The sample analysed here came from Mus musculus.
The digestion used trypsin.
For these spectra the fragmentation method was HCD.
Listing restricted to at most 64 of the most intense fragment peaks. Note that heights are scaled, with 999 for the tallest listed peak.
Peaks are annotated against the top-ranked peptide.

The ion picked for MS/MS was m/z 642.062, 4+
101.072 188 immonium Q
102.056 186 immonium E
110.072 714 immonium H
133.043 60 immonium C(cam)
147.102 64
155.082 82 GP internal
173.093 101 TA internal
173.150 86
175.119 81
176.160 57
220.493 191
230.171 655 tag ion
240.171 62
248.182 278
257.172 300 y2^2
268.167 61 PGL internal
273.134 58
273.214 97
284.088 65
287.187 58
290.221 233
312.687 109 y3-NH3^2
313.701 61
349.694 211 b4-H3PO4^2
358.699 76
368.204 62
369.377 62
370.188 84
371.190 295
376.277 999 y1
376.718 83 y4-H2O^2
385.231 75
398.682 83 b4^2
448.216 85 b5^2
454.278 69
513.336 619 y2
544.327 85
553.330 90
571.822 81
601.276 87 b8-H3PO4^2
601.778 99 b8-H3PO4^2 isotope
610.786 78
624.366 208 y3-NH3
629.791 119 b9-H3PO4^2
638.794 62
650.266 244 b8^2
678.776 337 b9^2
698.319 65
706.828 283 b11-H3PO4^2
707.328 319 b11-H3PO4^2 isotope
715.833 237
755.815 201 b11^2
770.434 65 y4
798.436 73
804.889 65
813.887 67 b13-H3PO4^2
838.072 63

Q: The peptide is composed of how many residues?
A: Number of residues: 18.

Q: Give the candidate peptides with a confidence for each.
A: [+229.1629]-QRS[+79.9663]DVC[+57.0215]EDGPGLTAEQHK[+229.1629] [confident, 99%]

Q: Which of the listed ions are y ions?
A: y1, y2 and y4.

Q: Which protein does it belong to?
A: tRNA N(3)-cytidine methyltransferase METTL2 (Mettl2, Q8BMK1), residues 118 to 135.

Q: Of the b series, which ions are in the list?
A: b4, b5, b8, b9 and b11.

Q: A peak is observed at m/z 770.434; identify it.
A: m/z 770.434 is due to y4, that is, the last 4 residues (EQHK), charge 1+.